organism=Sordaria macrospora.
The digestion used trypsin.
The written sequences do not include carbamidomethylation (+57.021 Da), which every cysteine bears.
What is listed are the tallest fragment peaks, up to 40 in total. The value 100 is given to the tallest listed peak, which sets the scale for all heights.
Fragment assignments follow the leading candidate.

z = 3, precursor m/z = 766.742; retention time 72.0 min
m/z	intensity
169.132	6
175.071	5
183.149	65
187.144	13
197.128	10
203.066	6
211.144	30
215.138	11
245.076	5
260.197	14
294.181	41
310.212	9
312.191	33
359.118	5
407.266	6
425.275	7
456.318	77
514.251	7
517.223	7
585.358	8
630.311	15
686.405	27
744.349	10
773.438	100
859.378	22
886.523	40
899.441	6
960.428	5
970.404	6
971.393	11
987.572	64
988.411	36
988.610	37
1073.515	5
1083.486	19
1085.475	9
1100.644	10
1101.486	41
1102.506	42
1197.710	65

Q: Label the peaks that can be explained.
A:
- 260.197: y2 +IK
- 456.318: y4 +PV
- 585.358: y5 +E
- 686.405: y6 +T
- 773.438: y7 +S
- 886.523: y8 +L
- 987.572: y9 +T
- 1100.644: y10 +I
- 1197.710: y11 +P
- 203.066: b2 +DS
- 517.223: b5 +GKE
- 630.311: b6 +L
- 744.349: b7 +N
- 859.378: b8 +D
- 988.411: b9 +E
- 970.404: b9-H2O
- 971.393: b9-NH3
- 1083.486: b10-H2O
- 175.071: a2
- 960.428: a9
- 169.132: internal PV-CO
- 183.149: internal LP-CO
- 187.144: internal IT-CO
- 197.128: internal PV
- 211.144: internal LP
- 215.138: internal IT
- 245.076: internal DE
- 294.181: internal PIT-H2O
- 310.212: internal PVI
- 312.191: internal PIT
- 359.118: internal NDE
- 425.275: internal LPIT

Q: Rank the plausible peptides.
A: DSGKELNDELPITLSTEPVIK - almost certain

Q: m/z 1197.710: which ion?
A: m/z 1197.710 represents y11, namely the last 11 residues (PITLSTEPVIK), charge 1+.

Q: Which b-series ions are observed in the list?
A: b2, b5, b6, b7, b8 and b9.